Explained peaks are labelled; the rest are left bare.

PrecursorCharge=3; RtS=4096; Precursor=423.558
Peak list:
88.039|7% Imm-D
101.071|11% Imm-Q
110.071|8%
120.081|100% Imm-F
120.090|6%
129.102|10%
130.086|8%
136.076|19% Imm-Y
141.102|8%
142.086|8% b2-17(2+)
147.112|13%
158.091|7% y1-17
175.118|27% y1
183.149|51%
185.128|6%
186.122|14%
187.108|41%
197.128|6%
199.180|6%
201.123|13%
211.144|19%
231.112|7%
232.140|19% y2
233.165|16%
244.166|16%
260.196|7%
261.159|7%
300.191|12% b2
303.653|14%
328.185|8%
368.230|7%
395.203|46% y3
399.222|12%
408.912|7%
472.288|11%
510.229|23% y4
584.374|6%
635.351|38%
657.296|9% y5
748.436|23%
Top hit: LK[Carboxymethyl]LAQFDYGR
Confidence in the match: 0.75
Also possible: something else (0.25)
Neutral mass: 1267.652 Da

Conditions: The study covers Caenorhabditis elegans and Homo sapiens. The digesting enzyme was trypsin. Fragmentation: HCD; instrument: Q Exactive HF.